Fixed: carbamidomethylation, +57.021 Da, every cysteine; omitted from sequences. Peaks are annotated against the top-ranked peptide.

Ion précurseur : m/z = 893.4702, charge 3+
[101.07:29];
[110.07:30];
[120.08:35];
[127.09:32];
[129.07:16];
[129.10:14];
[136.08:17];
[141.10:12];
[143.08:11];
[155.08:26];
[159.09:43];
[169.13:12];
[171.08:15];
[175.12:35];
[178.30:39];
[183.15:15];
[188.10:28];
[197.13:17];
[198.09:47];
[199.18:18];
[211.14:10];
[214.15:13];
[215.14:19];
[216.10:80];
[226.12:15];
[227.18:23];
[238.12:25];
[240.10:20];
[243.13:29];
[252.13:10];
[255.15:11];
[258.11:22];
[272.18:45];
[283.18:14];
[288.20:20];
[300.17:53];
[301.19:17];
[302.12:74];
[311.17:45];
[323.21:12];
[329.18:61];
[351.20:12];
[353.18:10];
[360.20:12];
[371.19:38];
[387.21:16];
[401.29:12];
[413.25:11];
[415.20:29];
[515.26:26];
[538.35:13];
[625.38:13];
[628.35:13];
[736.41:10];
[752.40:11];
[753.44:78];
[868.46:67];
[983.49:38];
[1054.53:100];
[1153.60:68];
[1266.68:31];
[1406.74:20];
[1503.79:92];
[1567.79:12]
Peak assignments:
101.07 Imm-Q
110.07 Imm-H
127.09 int PG-CO
155.08 int PG
159.09 Imm-W
175.12 y(1)
183.15 int LP-CO
188.10 a(2)
197.13 int TL-H2O
198.09 b(2)-H2O
199.18 int IL-CO
211.14 int LP
215.14 int TL
216.10 b(2)
227.18 int IL
240.10 int EQ-H2O
243.13 int LE
258.11 int EQ
272.18 int LW-CO
288.20 y(2)
300.17 int LW
301.19 a(3)
302.12 int PGM[+15.9949]
311.17 b(3)-H2O
329.18 b(3)
353.18 int LEQ-H2O
360.20 int M[+15.9949]IV
371.19 int LEQ
401.29 y(3)
413.25 int LWI
415.20 int LPGM[+15.9949]
515.26 b(4)
538.35 y(4)
625.38 y(5)
628.35 b(5)
736.41 y(6)-NH3
753.44 y(6)
868.46 y(7)
983.49 y(8)
1054.53 y(9)
1153.60 y(10)
1266.68 y(11)
1406.74 y(13)-CH4SO
1503.79 y(14)-CH4SO
1567.79 y(14)
Top candidate: NTLWILEQLPGM[+15.9949]IVADDQSHILR, high
Mods: oxidation on M12
Elemental formula: C119H192N32O36S
Protein match: Phospholipase B-like (O3P69_020097, A0AAW0TJR1)
Protein's organism: Scylla paramamosain
Precursor neutral mass: 2677.389 Da
Order not shown by the fragments: N1-T2, L6-L9, P10-M12

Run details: Sample organism: Scylla paramamosain. Label-free proteomics of mud crab gills to study responses to low (5 ppt) and high (33 ppt) salinity compared with 25 ppt control, after 6 hours and 10 days of exposure. Three individuals per group were sampled. Protease used: trypsin. MS instrument: Orbitrap Fusion Lumos | fragmentation: HCD.